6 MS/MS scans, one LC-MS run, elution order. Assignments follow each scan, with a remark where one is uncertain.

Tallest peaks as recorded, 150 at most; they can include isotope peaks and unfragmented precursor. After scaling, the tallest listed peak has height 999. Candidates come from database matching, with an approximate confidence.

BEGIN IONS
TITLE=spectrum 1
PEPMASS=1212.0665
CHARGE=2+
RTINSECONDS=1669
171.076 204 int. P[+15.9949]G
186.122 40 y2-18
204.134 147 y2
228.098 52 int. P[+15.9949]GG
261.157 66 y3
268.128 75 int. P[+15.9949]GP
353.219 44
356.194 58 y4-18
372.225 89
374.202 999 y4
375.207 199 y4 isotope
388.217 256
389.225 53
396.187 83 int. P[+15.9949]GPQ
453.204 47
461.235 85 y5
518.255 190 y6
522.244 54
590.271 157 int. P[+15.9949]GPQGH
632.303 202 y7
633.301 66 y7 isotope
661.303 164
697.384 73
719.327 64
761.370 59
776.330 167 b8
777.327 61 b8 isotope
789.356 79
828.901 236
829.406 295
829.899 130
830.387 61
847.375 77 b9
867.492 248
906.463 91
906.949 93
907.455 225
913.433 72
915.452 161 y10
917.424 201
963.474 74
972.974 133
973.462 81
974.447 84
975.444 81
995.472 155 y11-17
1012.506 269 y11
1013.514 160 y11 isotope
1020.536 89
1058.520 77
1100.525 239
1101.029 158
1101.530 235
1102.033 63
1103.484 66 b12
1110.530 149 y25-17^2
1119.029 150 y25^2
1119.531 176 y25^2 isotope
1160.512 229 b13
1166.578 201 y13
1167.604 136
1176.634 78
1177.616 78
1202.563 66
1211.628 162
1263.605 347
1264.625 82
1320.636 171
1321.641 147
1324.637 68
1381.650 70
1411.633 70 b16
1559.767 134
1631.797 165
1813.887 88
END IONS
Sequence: GEP[+15.9949]GPQGHAGAQGPPGPP[+15.9949]GINGSP[+15.9949]GGK
Conf.: 0.65
Other possibilities: -

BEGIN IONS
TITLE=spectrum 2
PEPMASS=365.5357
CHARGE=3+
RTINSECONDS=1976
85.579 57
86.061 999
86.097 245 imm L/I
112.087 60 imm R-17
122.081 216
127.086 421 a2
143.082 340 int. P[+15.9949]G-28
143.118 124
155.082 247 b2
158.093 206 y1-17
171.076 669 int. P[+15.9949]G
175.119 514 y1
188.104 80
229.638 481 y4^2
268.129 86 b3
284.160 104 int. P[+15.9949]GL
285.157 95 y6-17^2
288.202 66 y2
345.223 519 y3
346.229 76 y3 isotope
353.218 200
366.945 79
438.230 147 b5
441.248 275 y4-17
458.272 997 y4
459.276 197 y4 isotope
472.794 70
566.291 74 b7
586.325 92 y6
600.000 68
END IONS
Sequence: GPP[+15.9949]GLAGAP[+15.9949]GLR
Conf.: 0.70
Other possibilities: -

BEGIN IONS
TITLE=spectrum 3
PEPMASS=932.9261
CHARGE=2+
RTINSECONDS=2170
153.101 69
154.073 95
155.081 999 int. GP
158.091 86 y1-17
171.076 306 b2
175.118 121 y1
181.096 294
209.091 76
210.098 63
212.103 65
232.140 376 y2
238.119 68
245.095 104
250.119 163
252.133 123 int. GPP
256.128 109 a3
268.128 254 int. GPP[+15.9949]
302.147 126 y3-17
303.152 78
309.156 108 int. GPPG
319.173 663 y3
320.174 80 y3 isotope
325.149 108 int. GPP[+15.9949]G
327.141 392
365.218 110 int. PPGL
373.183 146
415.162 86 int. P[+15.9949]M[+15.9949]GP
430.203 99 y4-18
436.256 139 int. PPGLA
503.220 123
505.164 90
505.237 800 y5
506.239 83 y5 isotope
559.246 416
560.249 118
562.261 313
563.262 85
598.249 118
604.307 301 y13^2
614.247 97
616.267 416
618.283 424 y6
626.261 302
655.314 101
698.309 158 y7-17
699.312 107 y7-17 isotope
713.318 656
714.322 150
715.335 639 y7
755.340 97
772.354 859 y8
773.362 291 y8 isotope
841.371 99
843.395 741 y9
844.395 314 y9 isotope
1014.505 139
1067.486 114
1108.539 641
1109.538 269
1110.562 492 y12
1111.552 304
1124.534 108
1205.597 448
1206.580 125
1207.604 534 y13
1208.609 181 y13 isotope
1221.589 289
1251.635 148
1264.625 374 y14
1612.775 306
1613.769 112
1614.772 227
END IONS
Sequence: GP[+15.9949]P[+15.9949]GP[+15.9949]M[+15.9949]GPPGLAGPP[+15.9949]GESGR
Conf.: 0.65
Other possibilities: -

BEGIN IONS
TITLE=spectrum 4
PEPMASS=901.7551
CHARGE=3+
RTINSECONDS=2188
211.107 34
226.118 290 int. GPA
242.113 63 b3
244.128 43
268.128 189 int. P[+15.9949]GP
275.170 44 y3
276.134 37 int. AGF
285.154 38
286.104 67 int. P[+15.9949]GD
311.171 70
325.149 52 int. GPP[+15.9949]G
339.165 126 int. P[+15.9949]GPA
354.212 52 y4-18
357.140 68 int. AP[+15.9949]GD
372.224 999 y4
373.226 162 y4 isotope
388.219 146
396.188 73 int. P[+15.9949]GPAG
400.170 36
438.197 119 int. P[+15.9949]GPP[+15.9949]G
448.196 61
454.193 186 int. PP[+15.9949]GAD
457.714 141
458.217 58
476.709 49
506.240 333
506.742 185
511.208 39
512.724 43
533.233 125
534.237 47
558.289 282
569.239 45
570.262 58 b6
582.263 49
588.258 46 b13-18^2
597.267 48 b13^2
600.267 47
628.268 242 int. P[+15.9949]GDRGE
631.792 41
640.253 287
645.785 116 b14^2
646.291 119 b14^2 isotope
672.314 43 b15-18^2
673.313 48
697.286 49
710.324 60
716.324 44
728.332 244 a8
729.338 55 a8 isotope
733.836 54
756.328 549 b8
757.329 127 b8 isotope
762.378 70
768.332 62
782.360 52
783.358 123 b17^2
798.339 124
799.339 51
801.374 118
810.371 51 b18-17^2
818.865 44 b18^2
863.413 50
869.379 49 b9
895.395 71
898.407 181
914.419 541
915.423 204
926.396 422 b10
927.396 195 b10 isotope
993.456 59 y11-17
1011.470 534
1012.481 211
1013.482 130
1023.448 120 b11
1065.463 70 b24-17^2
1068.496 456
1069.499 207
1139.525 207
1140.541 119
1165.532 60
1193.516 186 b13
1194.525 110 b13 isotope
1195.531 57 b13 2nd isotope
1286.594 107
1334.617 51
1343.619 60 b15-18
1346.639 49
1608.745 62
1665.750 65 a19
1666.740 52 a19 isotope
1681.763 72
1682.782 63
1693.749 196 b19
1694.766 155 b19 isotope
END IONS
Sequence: GAP[+15.9949]GDRGEP[+15.9949]GPP[+15.9949]GPAGFAGPP[+15.9949]GADGQPGAK
Conf.: 0.35
Other possibilities: -

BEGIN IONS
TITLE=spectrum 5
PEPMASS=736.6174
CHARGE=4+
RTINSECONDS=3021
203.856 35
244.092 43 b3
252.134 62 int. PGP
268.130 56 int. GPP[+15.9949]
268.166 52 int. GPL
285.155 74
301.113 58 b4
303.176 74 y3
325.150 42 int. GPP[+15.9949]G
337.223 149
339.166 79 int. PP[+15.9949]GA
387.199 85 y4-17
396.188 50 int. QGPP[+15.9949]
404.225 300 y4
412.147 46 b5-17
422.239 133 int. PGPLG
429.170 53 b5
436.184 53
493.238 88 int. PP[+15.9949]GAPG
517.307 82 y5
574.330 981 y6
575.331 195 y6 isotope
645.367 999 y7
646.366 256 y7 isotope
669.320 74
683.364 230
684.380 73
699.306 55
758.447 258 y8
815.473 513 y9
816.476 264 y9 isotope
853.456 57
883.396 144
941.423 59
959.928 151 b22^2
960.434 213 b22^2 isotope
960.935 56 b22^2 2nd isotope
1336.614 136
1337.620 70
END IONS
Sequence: GDAGQP[+15.9949]GEKGSP[+15.9949]GAQGPP[+15.9949]GAPGPLGIAGITGAR
Conf.: 0.10
Other possibilities: GDAGQP[+15.9949]GEKGSP[+15.9949]GAQGPPGAP[+15.9949]GPLGIAGITGAR (0.10); GDAGQP[+15.9949]GEKGSPGAQGPP[+15.9949]GAP[+15.9949]GPLGIAGITGAR (0.10); GDAGQPGEKGSP[+15.9949]GAQGPP[+15.9949]GAP[+15.9949]GPLGIAGITGAR (0.10)
These differ only in where the modification sits.

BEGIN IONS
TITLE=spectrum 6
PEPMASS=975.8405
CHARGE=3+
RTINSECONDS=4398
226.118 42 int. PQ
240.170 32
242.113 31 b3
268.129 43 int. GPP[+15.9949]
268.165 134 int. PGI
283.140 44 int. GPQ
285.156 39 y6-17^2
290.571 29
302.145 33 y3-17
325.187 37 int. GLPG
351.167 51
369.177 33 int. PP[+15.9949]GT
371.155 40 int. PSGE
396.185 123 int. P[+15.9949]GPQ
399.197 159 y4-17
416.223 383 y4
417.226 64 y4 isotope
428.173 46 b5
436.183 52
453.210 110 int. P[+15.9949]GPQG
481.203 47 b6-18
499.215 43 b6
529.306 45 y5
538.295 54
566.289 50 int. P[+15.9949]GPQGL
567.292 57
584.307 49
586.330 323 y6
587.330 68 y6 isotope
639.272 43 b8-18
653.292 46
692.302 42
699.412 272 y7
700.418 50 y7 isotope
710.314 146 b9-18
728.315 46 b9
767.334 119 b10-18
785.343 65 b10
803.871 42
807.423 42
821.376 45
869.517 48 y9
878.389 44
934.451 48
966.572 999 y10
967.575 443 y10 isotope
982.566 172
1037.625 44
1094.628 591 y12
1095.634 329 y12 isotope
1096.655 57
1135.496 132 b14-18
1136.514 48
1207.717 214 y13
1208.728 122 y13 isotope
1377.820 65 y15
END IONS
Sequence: GPSGEAGTAGPP[+15.9949]GTP[+15.9949]GPQGLLGAPGILGLPGSR
Conf.: 0.35
Other possibilities: -

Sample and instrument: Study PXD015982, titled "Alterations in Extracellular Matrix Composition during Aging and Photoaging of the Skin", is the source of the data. The sample material stems from Homo sapiens. Digest: trypsin. Spectrometer: LTQ Orbitrap Velos.